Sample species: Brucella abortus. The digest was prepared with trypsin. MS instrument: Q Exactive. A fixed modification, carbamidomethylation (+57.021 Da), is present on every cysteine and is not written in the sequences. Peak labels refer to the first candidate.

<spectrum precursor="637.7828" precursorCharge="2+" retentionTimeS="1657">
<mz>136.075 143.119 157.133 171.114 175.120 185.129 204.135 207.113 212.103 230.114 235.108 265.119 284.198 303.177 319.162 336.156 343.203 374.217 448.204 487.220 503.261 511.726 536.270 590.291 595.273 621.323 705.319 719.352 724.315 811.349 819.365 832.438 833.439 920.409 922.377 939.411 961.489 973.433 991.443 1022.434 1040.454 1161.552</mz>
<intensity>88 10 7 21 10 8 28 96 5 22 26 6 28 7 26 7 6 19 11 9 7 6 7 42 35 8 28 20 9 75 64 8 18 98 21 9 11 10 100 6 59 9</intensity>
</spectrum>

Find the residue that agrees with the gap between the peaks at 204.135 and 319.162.
Here the gap is 115.027, a match for asparagine (N) with deamidation with its residue mass of 115.027.

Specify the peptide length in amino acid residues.
Residues: 11.

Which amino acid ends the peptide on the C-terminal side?
Lysine [K].

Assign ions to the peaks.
{"136.075": "imm Y", "204.135": "y2", "207.113": "a2", "212.103": "internal TQ-H2O", "230.114": "internal TQ", "235.108": "b2", "265.119": "internal YT", "319.162": "y3", "336.156": "b3", "448.204": "y4", "511.726": "y9-H2O++", "595.273": "y5", "724.315": "y6", "811.349": "y7", "922.377": "y8-NH3", "939.411": "y8", "1040.454": "y9"}

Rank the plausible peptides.
AYTQSEFEN(+0.98)GK - 99%

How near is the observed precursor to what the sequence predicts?
The error is +3.8 ppm relative to the theoretical m/z of 637.7804.

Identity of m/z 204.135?
At m/z 204.135 the ion is y2, which denotes the last 2 residues (GK), charge 1+.

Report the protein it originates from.
Small ribosomal subunit protein uS8 (rpsH, Q57CS2), residues 48 to 58.